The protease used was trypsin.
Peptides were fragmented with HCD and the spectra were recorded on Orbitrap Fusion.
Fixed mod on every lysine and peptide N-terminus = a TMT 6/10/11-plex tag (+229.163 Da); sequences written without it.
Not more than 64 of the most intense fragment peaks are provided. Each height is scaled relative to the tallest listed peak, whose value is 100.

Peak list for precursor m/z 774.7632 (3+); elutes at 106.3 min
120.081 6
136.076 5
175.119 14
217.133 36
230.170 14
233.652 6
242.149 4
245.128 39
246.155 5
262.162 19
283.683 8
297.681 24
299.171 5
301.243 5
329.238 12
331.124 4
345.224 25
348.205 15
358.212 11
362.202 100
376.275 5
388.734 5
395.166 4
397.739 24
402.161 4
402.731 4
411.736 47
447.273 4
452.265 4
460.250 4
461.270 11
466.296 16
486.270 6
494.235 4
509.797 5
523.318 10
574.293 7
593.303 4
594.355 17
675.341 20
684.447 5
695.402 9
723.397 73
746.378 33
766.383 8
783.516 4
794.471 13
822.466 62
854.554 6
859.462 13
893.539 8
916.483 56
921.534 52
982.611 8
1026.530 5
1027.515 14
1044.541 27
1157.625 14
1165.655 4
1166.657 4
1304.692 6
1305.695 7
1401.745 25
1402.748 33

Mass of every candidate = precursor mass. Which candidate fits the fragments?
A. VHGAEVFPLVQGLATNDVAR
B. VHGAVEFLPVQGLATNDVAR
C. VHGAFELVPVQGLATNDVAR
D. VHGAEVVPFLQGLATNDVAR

Option D. b and y ion matches: 21 for A, 19 for B, 17 for C and 28 for D.

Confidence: 99%
Ions assigned: 120.081 imm(F), 175.119 y1, 217.133 internal PF-CO, 230.170 intact tag, 233.652 b2++, 242.149 internal LQ, 245.128 internal PF, 246.155 y2, 262.162 b3++, 297.681 b4++, 299.171 internal LQG, 301.243 a1, 329.238 b1, 331.124 internal TND, 345.224 y3, 358.212 internal PFL, 362.202 b5++, 395.166 internal HGAE, 402.161 internal ATND, 402.731 b6-H2O++, 411.736 b6++, 452.265 b7-H2O++, 460.250 y4, 461.270 b7++, 466.296 b2, 486.270 internal PFLQ, 509.797 b8++, 523.318 b3, 574.293 y5, 594.355 b4, 675.341 y6, 695.402 a5, 723.397 b5, 746.378 y7, 794.471 a6, 822.466 b6, 859.462 y8, 893.539 a7, 916.483 y9, 921.534 b7, 1026.530 y10-H2O, 1027.515 y10-NH3, 1044.541 y10, 1157.625 y11, 1165.655 b9, 1166.657 b9 iso1, 1304.692 y12, 1305.695 y12 iso1, 1401.745 y13, 1402.748 y13 iso1